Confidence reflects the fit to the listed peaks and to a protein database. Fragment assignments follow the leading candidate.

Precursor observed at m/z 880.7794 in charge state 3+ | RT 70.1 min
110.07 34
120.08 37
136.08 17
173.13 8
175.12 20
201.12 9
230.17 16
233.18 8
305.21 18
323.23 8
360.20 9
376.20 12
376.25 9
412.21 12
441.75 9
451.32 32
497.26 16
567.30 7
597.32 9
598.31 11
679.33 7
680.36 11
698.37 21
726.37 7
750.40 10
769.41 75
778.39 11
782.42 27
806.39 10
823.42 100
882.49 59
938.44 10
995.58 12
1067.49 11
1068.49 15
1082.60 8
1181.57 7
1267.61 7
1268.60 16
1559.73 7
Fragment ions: 175.12 = y1 +R, 360.20 = y3 +AN, 497.26 = y4 +H, 598.31 = y5 +T, 726.37 = y6 +Q, 823.42 = y7 +P, 412.21 = y7^2, 938.44 = y8 +D, 1067.49 = y9 +E, 1267.61 = y11 +SL, 597.32 = b2 +[+304.2071]-YE, 698.37 = b3 +T, 769.41 = b4 +A, 882.49 = b5 +L, 995.58 = b6 +L, 1082.60 = b7 +S, 806.39 = y7-NH3, 680.36 = b3-H2O, 173.13 = int. LS-CO, 201.12 = int. LS, 110.07 = imm. H, 120.08 = imm. F, 136.08 = imm. Y, 305.21 = cleaved tag
Possible identities:
1) [+304.2071]-YETALLSSGFSLEDPQTHANR [99%]
Chemical formula: C109[13C]7H179N29[15N]2O39 | Theoretical neutral mass: 2639.3152 Da | Precursor error: +0.4 ppm | Intensity explained: 72% | Cleavages seen: 15 of 20 | Peptide ends: one end was not made by the enzyme | Order not shown by the fragments: Y1-E2, S8-F10, S11-L12, A19-N20

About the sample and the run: This one is from Homo sapiens. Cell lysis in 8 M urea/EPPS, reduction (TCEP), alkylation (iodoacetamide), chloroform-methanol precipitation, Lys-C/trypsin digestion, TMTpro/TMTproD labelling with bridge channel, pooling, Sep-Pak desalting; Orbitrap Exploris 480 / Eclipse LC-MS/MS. Conditions of this sample: material: cells. Protein cleavage by trypsin. For these spectra the fragmentation method was HCD.